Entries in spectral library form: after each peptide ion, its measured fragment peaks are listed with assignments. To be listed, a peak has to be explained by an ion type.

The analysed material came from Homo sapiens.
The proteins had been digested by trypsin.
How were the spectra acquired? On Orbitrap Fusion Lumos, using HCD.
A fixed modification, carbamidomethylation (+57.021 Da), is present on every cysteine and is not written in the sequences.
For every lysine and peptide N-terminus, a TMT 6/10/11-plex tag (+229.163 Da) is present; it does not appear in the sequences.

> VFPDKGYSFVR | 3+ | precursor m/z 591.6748
120.081 = 249 (immonium F)
136.076 = 73 (immonium Y)
158.093 = 105 (y(1)-NH3)
175.119 = 669 (y(1))
230.171 = 746 (tag ion)
257.161 = 87 (y(2)-NH3)
301.244 = 290 (a(1))
329.239 = 531 (b(1))
476.308 = 361 (b(2))
523.328 = 80 (b(5)²⁺)
543.320 = 999 (y(7)²⁺)
551.837 = 300 (b(6)²⁺)
585.673 = 131 (p-H2O³⁺)
633.368 = 231 (b(7)²⁺)
649.359 = 530 (y(9)²⁺)
667.880 = 207 (b(8)-H2O²⁺)
676.885 = 604 (b(8)²⁺)
688.387 = 491 (b(4))
714.380 = 56 (y(10)-NH3²⁺)
722.893 = 868 (y(10)²⁺)
728.374 = 111 (y(6))
741.409 = 102 (b(9)-H2O²⁺)
750.418 = 502 (b(9)²⁺)
799.947 = 301 (b(10)²⁺)
1085.635 = 57 (y(7))
1297.709 = 88 (y(9))
Estimated confidence: 0.99